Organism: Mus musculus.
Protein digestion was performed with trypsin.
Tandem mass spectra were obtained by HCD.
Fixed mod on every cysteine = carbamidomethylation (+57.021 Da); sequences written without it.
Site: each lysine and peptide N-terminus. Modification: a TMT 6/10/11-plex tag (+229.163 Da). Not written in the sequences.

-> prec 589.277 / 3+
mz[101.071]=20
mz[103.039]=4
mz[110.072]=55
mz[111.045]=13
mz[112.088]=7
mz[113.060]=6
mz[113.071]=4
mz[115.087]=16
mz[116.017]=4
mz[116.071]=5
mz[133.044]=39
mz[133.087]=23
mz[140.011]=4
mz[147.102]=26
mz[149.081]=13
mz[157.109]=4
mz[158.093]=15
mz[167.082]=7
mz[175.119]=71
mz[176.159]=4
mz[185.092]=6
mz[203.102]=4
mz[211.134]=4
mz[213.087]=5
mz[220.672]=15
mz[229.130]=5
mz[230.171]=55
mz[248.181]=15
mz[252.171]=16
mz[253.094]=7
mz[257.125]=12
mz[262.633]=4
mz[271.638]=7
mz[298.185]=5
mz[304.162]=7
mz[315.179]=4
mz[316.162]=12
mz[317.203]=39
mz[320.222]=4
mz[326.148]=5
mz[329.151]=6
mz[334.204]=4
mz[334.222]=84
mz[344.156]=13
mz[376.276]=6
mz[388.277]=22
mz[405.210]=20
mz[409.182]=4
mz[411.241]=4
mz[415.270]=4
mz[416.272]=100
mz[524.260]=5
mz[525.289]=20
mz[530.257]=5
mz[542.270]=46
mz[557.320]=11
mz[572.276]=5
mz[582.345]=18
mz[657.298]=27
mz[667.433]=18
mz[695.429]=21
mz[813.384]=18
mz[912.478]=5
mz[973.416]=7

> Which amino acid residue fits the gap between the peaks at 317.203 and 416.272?
Spacing 99.069 -> valine (V), residue mass 99.068.

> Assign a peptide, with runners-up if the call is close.
* SVPS[Phospho]LCGVDHTER (99%)

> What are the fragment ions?
b(2)+ (416.272); y(1)+ (175.119); immonium H (110.072); intact tag (230.171); y(4)+ (542.270); immonium C(cam) (133.044); b(1)+ (317.203); y(5)+ (657.298); a(2)+ (388.277); b(5)-H3PO4+ (695.429); y(3)+ (405.210); y(7)+ (813.384); b(4)-H3PO4+ (582.345); y(1)-NH3+ (158.093); immonium R-NH3 (112.088); y(4)++ (271.638); int DH (253.094); y(2)+ (304.162); y(8)+ (973.416); y(5)++ (329.151); b(7)-H3PO4+ (912.478); y(4)-H2O+ (524.260); int GVDH (409.182); y(1)-H2O+ (157.109); y(4)-H2O++ (262.633)